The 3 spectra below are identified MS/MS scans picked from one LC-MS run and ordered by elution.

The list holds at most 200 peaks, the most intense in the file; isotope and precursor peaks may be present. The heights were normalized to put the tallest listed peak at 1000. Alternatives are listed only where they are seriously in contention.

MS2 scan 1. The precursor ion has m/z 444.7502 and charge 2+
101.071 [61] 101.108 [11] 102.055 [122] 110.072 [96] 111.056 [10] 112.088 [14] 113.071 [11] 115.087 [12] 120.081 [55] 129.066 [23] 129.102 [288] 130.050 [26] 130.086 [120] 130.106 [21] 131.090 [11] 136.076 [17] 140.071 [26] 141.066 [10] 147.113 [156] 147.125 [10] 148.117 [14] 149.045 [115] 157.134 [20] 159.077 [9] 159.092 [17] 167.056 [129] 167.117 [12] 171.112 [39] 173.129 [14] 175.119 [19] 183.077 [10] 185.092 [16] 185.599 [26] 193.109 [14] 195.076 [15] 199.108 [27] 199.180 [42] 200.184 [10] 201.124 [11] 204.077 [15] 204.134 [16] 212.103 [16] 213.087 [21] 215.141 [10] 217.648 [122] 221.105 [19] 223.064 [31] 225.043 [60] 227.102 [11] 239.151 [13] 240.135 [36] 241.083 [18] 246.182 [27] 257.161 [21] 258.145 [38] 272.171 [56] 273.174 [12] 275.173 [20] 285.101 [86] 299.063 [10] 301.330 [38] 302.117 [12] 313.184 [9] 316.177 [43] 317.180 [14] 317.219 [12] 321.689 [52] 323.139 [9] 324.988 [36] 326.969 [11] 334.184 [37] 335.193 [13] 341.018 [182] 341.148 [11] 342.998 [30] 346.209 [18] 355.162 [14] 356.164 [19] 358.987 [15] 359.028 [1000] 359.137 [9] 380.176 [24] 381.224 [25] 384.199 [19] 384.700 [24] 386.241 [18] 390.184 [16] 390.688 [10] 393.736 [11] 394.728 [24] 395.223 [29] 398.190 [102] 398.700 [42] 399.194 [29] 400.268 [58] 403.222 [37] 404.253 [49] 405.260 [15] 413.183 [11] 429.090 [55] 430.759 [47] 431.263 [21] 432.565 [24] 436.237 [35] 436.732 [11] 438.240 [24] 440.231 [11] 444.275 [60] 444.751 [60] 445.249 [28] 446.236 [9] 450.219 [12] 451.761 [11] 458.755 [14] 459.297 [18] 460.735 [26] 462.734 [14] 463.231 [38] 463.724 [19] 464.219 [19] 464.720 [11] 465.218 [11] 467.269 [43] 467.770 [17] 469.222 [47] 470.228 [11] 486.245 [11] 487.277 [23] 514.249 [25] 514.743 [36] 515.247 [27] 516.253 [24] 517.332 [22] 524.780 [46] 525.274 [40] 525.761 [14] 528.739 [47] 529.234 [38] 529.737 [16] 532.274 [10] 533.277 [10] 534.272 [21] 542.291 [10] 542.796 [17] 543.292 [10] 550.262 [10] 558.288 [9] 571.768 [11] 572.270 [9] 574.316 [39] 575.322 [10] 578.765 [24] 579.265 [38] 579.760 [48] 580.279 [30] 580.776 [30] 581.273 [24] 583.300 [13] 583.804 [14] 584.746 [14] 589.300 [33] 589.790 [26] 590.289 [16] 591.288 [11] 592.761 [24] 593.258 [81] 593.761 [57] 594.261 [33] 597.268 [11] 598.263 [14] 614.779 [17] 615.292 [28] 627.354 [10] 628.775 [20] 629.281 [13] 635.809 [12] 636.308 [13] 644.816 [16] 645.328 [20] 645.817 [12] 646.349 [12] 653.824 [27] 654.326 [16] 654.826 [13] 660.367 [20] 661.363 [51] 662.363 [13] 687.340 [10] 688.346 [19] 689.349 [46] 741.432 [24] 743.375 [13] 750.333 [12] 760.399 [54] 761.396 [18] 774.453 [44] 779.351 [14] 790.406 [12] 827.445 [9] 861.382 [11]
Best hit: KWDLAQK (90%)
Elemental formula: C41H65N11O11 | Intensity explained: 16% | Protein's organism: Mus musculus
Ions assigned: immonium Q at 101.07, a1 at 101.11, y1-H2O at 129.10, y1-NH3 at 130.09, y1-H2O isotope at 130.11, y1-NH3 isotope at 131.09, y1 at 147.11, y1 isotope at 148.12, immonium W at 159.09, y2-H2O at 257.16, y2-NH3 at 258.15, y2 at 275.17, y3 at 346.21, b3-NH3 at 413.18, parent-NH3++ at 436.24, parent++ at 444.75, parent++ isotope at 445.25, y4 at 459.30, b4-H2O at 525.27, y5 at 574.32, y5 isotope at 575.32, y6-NH3 at 743.38, y6 at 760.40, y6 isotope at 761.40

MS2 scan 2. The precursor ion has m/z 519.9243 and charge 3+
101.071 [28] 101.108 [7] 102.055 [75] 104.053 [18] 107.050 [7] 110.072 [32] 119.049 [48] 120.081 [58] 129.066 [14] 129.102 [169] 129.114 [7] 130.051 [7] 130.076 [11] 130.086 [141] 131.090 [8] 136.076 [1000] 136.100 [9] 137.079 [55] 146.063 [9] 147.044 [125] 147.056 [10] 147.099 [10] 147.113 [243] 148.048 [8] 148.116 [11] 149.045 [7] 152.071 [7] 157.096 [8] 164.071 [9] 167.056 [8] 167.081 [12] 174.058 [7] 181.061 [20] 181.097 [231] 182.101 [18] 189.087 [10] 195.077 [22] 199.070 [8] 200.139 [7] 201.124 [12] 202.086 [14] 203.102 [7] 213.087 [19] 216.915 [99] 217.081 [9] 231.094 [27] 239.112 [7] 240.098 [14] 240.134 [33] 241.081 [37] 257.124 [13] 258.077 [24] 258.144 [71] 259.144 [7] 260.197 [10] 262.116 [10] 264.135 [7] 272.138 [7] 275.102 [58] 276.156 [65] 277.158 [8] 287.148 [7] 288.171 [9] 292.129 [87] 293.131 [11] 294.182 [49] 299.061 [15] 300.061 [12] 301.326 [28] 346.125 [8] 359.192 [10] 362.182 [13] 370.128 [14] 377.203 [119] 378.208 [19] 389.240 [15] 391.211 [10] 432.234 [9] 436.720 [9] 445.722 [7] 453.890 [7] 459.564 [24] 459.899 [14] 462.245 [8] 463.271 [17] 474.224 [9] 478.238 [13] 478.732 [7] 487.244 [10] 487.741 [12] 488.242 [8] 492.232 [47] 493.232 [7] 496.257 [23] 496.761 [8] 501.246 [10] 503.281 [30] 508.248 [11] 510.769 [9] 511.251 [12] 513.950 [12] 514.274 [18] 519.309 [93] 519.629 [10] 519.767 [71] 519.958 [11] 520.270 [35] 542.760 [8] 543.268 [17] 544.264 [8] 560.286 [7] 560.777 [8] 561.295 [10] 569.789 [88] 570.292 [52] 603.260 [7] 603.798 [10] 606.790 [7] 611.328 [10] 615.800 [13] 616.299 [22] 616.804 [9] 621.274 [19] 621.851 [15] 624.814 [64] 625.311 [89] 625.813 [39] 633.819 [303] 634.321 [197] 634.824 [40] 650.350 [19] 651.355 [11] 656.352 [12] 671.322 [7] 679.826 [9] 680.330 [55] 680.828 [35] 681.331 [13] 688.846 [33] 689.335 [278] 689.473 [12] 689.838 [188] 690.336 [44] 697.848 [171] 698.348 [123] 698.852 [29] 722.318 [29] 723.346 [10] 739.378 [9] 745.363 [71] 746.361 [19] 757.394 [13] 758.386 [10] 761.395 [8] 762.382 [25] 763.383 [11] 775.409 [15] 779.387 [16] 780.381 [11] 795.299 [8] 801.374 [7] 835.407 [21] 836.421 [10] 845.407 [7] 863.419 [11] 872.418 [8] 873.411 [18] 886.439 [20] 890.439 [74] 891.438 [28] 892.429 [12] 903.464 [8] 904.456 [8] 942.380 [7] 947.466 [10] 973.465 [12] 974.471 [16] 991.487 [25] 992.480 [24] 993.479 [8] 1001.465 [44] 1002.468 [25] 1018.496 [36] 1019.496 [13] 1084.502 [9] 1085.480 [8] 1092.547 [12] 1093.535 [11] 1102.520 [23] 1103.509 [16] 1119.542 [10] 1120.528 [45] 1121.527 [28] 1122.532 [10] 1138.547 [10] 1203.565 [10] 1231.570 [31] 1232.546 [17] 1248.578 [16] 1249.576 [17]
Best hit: YQQFRLTEDTEK (99%)
Elemental formula: C68H104N18O24 | Intensity explained: 60% | Protein's organism: Mus musculus
Ions assigned: immonium Q at 101.07, immonium K at 101.11, immonium E at 102.06, immonium F at 120.08, y1-H2O at 129.10, immonium R at 129.11, y1-NH3 at 130.09, y1-NH3 isotope at 131.09, immonium Y at 136.08, immonium Y isotope at 137.08, y1 at 147.11, y1 isotope at 148.12, int DT-CO at 189.09, int DT-H2O at 199.07, int DT at 217.08, int QQ at 257.12, y2-H2O at 258.14, a2 at 264.14, b2-NH3 at 275.10, y2 at 276.16, y2 isotope at 277.16, b2 at 292.13, b2 isotope at 293.13, int TED at 346.13, y3-H2O at 359.19, b5++ at 362.18, y3 at 377.20, y3 isotope at 378.21, int QFR at 432.23, y4-H2O at 474.22, y8-NH3++ at 487.74, y8-NH3++ isotope at 488.24, y4 at 492.23, y4 isotope at 493.23, y8++ at 496.26, y8++ isotope at 496.76, y9++ at 569.79, y9++ isotope at 570.29, y5-H2O at 603.26, y5 at 621.27, y10-H2O++ at 624.81, y10-NH3++ at 625.31, y10-NH3++ isotope at 625.81, y10++ at 633.82, y10++ isotope at 634.32, y10++ 2nd isotope at 634.82, y11-H2O++ at 688.85, y11-NH3++ at 689.34, y11-NH3++ isotope at 689.84, y11-NH3++ 2nd isotope at 690.34, y11++ at 697.85, y11++ isotope at 698.35, y11++ 2nd isotope at 698.85, y6 at 722.32, y7 at 835.41, y8-NH3 at 974.47

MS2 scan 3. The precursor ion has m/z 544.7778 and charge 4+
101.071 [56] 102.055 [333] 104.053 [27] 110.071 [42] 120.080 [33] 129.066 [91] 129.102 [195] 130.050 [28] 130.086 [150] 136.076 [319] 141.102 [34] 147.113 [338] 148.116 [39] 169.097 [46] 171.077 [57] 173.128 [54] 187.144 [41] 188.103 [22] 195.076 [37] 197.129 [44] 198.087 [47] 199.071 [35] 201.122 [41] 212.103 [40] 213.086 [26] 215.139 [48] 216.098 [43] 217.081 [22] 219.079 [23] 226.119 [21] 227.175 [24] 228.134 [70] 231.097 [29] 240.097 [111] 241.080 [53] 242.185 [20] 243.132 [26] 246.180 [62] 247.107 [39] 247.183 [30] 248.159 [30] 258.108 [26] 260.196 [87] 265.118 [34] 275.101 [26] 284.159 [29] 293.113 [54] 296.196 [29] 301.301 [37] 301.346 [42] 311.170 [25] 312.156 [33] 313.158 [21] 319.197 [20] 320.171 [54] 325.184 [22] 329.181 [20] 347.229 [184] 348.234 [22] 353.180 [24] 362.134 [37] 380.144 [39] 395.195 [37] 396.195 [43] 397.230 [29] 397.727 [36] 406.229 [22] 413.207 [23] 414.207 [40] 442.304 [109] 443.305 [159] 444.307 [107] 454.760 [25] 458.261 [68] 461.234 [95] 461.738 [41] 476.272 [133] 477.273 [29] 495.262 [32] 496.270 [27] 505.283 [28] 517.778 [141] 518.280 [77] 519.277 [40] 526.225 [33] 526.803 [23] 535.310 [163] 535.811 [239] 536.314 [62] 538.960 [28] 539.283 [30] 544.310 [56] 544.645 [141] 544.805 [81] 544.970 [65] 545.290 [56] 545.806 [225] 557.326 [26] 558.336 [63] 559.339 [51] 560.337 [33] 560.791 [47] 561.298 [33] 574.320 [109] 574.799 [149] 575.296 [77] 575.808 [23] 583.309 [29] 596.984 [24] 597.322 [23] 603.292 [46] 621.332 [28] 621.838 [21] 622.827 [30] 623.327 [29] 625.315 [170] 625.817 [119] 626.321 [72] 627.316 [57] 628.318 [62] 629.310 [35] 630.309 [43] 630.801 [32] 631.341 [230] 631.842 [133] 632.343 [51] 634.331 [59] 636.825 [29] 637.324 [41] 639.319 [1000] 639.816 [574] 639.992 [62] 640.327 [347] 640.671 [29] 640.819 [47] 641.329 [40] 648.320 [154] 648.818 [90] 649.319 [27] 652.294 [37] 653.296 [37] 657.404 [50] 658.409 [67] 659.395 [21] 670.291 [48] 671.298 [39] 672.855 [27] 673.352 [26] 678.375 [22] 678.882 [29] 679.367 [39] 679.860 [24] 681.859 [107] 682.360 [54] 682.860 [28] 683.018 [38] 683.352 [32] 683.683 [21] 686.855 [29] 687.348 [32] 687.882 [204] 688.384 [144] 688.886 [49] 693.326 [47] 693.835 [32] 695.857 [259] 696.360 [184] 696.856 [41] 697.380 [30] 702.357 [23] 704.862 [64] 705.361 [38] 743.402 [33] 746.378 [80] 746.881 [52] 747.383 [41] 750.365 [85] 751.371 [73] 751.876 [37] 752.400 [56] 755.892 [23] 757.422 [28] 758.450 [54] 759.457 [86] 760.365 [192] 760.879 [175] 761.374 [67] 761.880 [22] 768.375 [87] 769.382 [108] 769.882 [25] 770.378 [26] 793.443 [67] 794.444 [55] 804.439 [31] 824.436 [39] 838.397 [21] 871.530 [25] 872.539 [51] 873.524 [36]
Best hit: EEERPQIRGAELEYESLK (90%)
Elemental formula: C93H150N26O34 | Intensity explained: 42% | Protein's organism: Mus musculus
Ions assigned: immonium Q at 101.07, a1 at 102.06, int GA at 129.07, y1-H2O at 129.10, y1-NH3 at 130.09, immonium Y at 136.08, y1 at 147.11, y1 isotope at 148.12, int SL-CO at 173.13, int ES-H2O at 199.07, int SL at 201.12, int EL-CO at 215.14, int ES at 217.08, int PQ at 226.12, a2 at 231.10, int GAE-H2O at 240.10, b2-H2O at 241.08, y2-H2O at 242.19, int EL at 243.13, int GAE at 258.11, y2 at 260.20, int EY-CO at 265.12, int EY-H2O at 275.10, int EY at 293.11, y5++ at 320.17, y3 at 347.23, y3 isotope at 348.23, int YES-H2O at 362.13, int YES at 380.14, int RGAE at 414.21, y4-H2O at 458.26, y4 at 476.27, y4 isotope at 477.27, b4-H2O at 526.23, b10-H2O++ at 574.80, b10-H2O++ isotope at 575.30, b11-H2O++ at 639.32, b11-H2O++ isotope at 639.82, b11++ at 648.32, b11++ isotope at 648.82, b11++ 2nd isotope at 649.32, y17+++ at 683.02, y17+++ isotope at 683.35, y17+++ 2nd isotope at 683.68, b12-H2O++ at 695.86, b12-H2O++ isotope at 696.36, b12-H2O++ 2nd isotope at 696.86, b12++ at 704.86, b12++ isotope at 705.36, y6-H2O at 750.37, y6-H2O isotope at 751.37, y6 at 768.38, b13++ at 769.38, b13++ isotope at 769.88, b13++ 2nd isotope at 770.38

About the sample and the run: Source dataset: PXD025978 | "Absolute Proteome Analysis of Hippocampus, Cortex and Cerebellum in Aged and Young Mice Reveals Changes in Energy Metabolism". Taxonomy: Mus musculus. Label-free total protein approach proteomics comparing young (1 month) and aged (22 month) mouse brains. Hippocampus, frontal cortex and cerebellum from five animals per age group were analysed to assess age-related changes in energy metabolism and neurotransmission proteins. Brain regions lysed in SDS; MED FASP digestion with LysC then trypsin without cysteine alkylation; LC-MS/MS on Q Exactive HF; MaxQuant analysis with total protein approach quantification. Digestion was done with trypsin. Fragmentation by HCD; spectra measured on Q Exactive HF.